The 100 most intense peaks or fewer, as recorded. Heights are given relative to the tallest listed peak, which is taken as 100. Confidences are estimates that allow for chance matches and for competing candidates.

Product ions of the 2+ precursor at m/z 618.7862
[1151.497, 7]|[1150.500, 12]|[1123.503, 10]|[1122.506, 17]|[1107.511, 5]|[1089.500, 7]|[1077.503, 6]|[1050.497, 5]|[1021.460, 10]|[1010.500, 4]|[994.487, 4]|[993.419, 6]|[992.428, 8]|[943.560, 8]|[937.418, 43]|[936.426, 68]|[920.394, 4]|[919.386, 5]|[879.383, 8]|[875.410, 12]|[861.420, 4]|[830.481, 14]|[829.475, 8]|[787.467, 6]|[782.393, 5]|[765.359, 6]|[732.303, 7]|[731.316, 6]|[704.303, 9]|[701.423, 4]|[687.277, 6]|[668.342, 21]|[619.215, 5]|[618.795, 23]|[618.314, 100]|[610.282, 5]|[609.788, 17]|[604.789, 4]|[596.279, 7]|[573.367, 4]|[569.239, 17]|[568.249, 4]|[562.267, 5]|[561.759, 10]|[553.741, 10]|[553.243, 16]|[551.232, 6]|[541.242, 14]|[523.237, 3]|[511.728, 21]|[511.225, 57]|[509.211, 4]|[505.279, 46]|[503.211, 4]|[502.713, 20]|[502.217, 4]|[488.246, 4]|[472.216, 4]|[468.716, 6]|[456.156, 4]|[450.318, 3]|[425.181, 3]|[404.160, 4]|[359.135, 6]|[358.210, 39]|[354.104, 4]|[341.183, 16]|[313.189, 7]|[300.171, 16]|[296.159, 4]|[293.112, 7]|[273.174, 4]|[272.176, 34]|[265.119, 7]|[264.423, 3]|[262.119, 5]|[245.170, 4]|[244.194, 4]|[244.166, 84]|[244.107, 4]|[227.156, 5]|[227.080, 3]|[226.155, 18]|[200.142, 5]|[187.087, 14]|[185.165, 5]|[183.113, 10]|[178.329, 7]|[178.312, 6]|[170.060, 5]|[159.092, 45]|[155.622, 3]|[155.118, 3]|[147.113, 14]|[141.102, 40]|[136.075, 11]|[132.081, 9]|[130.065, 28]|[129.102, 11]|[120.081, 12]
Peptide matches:
- LWGDN[-17.0265]YFNPK - 0.70
Explained peaks: 120.081 Imm-F, 129.102 y1-H2O, 136.075 Imm-Y, 147.113 y1, 159.092 Imm-W, 226.155 y2-H2O, 244.107 int. WG, 244.166 y2, 245.170 y2 isotope, 262.119 int. FN, 272.176 a2, 300.171 b2, 341.183 y3-NH3, 358.210 y3, 359.135 int. WGD, 425.181 int. YFN, 456.156 int. WGDN[-17.0265], 472.216 b4, 488.246 y4-NH3, 505.279 y4, 541.242 a5, 551.232 b5-H2O, 553.243 y9-H2O 2+, 553.741 y9-H2O 2+ isotope, 569.239 b5, 609.788 p-H2O 2+, 610.282 p-NH3 2+, 668.342 y5, 704.303 a6, 732.303 b6, 765.359 y6, 879.383 b7, 919.386 y8-H2O, 920.394 y8-H2O isotope, 937.418 y8, 993.419 b8

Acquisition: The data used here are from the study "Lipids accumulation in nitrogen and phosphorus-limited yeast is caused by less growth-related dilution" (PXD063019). Organisms in this study: Yarrowia lipolytica and Rhodotorula toruloides. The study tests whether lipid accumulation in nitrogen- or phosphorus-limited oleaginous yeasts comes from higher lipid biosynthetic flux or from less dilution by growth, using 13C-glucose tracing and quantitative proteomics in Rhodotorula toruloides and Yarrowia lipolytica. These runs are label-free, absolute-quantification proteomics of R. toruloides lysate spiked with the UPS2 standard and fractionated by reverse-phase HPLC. Conditions of this sample: strain: IFO0880; material: cells; method: label-free data-dependent acquisition, Orbitrap Fusion Lumos. The proteins had been digested by trypsin. Frag. method: HCD.